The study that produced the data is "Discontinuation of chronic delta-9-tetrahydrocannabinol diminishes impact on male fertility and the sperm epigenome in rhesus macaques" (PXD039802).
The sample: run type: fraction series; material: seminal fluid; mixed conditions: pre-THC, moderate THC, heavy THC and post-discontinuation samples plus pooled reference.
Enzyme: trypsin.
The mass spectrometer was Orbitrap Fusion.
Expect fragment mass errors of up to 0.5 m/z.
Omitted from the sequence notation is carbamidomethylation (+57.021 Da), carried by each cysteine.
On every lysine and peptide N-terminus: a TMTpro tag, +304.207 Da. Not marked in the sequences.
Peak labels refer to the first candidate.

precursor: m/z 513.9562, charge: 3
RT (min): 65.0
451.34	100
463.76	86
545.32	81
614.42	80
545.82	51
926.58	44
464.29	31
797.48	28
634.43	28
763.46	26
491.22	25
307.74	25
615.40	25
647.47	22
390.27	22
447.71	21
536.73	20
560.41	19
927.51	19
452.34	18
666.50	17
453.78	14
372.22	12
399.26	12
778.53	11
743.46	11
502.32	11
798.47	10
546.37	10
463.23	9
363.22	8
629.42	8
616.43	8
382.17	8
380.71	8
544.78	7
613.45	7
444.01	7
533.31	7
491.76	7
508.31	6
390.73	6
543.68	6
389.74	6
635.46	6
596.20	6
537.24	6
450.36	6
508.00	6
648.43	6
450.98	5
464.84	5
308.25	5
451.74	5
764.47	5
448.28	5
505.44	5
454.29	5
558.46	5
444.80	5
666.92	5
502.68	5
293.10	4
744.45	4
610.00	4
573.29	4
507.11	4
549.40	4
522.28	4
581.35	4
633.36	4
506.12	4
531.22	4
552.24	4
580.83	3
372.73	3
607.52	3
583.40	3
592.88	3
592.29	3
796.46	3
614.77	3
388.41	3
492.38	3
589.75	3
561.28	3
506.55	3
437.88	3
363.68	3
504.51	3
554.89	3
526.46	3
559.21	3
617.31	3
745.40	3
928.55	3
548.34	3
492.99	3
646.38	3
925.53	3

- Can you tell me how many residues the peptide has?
  7 residues long.

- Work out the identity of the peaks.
  451.34 y_1
614.42 y_2
307.74 y_2^2
743.46 y_3
372.22 y_3^2
453.78 y_4^2
533.31 b_2
634.43 b_3
797.48 b_4
399.26 b_4^2
926.58 b_5
463.76 b_5^2
545.32 b_6^2
390.27 b_4-H2O^2
635.46 b_3 M+1
744.45 y_3 M+1
798.47 b_4 M+1
927.51 b_5 M+1

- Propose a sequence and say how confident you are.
  DITYEYK
Match confidence: 99%

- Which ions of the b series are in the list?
  b2, b3, b4, b5 and b6.

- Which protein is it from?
  Protein-glutamine gamma-glutamyltransferase 4 (TGM4, A0A5F8AHV0), residues 433 to 439; the same sequence is also encoded elsewhere (other genes: 1).

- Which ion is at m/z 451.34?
  m/z 451.34 corresponds to y_1, i.e. the last residue (K), charge 1+.